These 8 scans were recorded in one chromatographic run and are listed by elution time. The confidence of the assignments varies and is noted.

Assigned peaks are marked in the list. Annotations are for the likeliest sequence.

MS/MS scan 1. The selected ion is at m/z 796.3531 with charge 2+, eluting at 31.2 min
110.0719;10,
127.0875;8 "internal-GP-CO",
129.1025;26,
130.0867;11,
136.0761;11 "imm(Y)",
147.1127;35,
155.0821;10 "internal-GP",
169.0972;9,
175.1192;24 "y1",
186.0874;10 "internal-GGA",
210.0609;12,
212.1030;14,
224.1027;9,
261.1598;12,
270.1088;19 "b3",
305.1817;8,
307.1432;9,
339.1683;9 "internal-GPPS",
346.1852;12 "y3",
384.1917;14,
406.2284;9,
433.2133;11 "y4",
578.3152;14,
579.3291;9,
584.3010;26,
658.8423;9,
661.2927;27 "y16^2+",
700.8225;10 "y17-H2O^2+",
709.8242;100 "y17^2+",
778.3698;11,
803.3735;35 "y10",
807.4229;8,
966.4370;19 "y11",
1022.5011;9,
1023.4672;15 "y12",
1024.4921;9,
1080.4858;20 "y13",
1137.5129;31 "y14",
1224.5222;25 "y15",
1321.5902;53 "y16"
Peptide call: DGPPSGGGYGGGGAASGNR with an M+1 precursor
Match probability: 0.99
Chemical formula: C63H95N23O26
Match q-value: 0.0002
Organism: Caenorhabditis elegans
Order taken from the database: D1-G2, G10-A15, G17-N18

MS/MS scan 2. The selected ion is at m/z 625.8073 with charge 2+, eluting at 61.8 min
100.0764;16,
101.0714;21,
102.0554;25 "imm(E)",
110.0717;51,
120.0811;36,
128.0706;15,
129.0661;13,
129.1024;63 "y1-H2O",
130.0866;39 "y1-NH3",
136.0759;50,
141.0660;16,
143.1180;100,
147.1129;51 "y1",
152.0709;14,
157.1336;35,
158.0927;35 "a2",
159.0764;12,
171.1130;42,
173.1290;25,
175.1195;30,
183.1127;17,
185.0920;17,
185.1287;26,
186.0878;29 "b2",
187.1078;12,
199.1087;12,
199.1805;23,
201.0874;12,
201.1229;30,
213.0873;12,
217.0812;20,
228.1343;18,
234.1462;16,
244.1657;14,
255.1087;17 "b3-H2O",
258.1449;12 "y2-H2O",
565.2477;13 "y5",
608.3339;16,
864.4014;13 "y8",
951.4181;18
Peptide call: NASLADLSDSEK with an M+1 precursor
Match probability: 0.65

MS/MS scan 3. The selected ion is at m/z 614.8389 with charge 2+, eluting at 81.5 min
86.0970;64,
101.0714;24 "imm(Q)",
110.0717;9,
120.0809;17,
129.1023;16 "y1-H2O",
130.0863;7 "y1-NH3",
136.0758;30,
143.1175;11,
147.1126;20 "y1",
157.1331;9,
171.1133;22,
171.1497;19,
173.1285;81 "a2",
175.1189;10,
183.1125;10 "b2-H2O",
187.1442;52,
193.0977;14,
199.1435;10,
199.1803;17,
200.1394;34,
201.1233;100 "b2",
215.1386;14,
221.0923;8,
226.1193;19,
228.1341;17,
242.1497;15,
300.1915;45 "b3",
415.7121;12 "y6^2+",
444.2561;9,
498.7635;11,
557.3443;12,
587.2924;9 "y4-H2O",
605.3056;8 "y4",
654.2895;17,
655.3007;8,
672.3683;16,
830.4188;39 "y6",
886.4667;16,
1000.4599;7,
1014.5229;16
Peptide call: TVVVPQW[+15.9949]QQK
Match probability: 0.70

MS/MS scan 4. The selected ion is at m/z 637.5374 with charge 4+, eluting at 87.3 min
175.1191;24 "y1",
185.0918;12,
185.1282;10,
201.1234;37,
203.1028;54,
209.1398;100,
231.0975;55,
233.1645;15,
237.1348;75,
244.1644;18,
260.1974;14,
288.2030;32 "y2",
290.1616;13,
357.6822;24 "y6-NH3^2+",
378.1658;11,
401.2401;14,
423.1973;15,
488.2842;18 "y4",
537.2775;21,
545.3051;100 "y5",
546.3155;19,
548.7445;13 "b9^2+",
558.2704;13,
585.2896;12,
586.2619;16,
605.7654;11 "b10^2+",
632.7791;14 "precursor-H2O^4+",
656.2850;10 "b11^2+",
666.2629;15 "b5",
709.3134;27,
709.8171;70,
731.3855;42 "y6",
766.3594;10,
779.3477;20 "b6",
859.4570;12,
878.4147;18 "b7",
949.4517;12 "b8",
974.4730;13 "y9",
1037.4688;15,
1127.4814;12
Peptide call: FEHDHIVAM[+15.9949]NTC[+57.0215]TN[+0.9840]GAWGAEIR with an M+1 precursor
Match probability: 0.90
Chemical formula: C108H160N32O36S2
Organism: Caenorhabditis elegans
Order taken from the database: F1-H5, C12-T13, N14-A16, A19-E20

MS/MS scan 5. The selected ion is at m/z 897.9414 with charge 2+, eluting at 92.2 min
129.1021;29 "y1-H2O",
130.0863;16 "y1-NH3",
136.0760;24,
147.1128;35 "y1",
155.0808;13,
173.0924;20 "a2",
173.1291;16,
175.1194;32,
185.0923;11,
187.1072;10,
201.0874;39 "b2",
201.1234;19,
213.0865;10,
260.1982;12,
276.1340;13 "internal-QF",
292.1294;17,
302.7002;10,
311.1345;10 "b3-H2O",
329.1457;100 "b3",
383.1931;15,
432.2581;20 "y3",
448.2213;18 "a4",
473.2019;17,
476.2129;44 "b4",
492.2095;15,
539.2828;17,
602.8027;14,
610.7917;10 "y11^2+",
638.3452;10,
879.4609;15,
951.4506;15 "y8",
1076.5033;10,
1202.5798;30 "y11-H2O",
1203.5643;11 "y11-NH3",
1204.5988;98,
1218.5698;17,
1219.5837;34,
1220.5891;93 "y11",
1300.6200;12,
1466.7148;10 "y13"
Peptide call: AEQFVP[+15.9949]GVGFEADREK
Match probability: 0.40

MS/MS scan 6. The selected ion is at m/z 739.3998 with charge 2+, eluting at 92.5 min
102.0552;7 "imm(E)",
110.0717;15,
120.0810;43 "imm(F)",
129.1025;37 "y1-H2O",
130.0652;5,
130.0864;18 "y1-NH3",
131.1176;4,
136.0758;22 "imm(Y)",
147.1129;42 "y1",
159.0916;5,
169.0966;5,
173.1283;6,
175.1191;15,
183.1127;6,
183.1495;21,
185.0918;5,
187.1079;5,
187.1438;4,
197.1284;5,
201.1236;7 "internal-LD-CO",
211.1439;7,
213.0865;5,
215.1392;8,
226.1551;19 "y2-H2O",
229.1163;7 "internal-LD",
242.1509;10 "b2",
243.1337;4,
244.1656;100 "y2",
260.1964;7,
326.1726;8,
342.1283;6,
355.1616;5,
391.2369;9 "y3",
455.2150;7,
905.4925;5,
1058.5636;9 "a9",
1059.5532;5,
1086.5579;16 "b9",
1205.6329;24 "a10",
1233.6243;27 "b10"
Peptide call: IQLDREPYAFPK with an M+1 precursor
Match probability: 0.75

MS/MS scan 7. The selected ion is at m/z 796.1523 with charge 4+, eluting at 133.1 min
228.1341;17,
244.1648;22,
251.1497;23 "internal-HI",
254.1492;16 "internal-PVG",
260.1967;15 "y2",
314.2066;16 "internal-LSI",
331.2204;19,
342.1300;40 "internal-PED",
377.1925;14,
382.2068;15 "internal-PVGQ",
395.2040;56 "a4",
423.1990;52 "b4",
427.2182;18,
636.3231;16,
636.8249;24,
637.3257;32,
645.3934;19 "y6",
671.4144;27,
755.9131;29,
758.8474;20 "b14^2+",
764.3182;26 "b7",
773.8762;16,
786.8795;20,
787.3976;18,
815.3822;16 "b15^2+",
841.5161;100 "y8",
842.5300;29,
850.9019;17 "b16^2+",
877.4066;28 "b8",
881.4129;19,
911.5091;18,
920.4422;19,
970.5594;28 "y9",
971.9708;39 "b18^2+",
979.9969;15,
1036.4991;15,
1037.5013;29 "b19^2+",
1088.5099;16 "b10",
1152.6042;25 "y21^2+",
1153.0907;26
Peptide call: LDGHPEDIPNYGAHIAIEMHEPVGQLSIK with an M+1 precursor
Match probability: 0.90
Chemical formula: C141H218N38O44S
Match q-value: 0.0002
Organism: Caenorhabditis elegans
Order taken from the database: L1-H4, P5-D7, P9-N10, Y11-H14, I17-E18, P22-V23, G24-S27, I28-K29

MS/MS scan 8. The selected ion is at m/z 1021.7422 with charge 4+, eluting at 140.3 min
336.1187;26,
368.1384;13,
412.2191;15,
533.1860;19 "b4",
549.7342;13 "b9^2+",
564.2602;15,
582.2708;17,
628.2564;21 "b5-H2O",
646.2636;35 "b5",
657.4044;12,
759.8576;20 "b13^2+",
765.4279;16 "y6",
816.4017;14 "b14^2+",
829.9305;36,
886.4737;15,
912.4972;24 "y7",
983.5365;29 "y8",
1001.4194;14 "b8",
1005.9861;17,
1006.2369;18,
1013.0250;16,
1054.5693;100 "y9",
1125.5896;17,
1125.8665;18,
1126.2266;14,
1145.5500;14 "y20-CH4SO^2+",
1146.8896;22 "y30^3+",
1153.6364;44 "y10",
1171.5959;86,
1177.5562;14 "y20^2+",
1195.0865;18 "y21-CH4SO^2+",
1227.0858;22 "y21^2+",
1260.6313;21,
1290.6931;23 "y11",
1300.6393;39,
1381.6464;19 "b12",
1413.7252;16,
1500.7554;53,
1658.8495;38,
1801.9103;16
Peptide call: M[+31.9898]MHTIPEEPVLAHIVSQM[+15.9949]ENESNQHVAAFTYNVLR
Match probability: 0.20
Close rivals: MM[+31.9898]HTIPEEPVLAHIVSQM[+15.9949]ENESNQHVAAFTYNVLR [0.15]
The site of the modification is ambiguous.

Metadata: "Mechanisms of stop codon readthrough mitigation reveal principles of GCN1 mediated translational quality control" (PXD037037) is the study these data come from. The study covers Caenorhabditis elegans and Homo sapiens. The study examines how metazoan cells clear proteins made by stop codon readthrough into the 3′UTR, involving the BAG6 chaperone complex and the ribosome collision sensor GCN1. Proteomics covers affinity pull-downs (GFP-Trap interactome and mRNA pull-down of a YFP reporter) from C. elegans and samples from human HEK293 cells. Digestion was done with trypsin. Mass spectrometer: Q Exactive HF. Fragmentation method: HCD.